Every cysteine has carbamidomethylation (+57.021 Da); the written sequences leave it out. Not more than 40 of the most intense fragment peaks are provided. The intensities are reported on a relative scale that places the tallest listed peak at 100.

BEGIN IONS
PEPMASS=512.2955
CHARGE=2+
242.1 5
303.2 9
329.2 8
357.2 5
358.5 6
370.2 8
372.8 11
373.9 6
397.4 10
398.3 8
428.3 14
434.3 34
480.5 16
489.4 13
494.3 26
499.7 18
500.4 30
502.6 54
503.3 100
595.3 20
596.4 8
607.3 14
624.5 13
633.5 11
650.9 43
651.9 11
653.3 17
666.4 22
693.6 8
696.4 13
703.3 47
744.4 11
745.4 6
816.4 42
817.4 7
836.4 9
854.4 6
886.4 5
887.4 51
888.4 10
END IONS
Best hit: K(+8.01)ALWFQGR(+10.01), probability 0.99
PTMs: a heavy SILAC label on K1 and a heavy SILAC label on R8 | Formula: C36[13C]12H72N8[15N]6O10 | Theoretical neutral mass: 1022.5781 Da | Mass error: -1.6 ppm | Share of listed intensity explained: 39% | Backbone bonds with an ion: 5 of 7 | From protein: Matrin-3 (MATR3, P43243) | Protein's organism: Homo sapiens | Measured neutral mass: 1022.576 Da
Fragment matches: y2 242.1; y3 370.2; y5 703.3; y6 816.4; y7 887.4; b3-H2O 303.2; b4-H2O 489.4; precursor-H2O++ 503.3; y6 isotope 817.4; y7 isotope 888.4

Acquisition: The material is from Homo sapiens. Recorded for this sample: strain: 293T; material: cell lysate; extract: streptavidin affinity purification. The protein sample was treated with trypsin for digestion. Which instrument? LTQ Orbitrap Velos. MS2 resolution: low (0.5 m/z tolerance).